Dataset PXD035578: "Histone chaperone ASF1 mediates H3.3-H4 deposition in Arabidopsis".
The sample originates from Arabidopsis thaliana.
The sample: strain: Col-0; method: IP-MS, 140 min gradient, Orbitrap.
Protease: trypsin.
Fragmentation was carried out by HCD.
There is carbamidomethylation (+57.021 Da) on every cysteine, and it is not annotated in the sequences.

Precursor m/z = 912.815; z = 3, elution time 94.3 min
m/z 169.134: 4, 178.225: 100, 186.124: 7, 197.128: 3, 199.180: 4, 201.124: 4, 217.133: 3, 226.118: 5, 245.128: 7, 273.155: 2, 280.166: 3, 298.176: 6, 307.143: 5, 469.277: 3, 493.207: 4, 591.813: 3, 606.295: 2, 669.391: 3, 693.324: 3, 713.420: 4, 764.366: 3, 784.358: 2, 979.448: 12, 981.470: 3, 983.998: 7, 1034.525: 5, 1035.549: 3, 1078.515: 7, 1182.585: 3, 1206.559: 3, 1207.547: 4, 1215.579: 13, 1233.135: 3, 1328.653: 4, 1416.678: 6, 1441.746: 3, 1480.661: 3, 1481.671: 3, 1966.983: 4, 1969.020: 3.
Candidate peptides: {"SGKPVTVTPEEGILIHVSQASLGECK": "99%"}
Modified residues: only the fixed ones
Matched intensity: 36%
Bond coverage: 15 of 25
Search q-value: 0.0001
Precursor neutral mass: 2735.423 Da
Order not shown by the fragments: S1-K3, P4-V5, T6-V7, P9-G12, S18-Q19, G23-E24, C25-K26
Peak assignments: b3 273.155 | int. PVT-18 280.166 | int. PVT 298.176 | y2 307.143 | b5 469.277 | y4 493.207 | b12^2 591.813 | y5 606.295 | b7 669.391 | y6 693.324 | y7 764.366 | y9 979.448 | y18^2 983.998 | y19^2 1034.525 | y10 1078.515 | b12 1182.585 | y11 1215.579 | y12 1328.653 | y13 1441.746 | y18 1966.983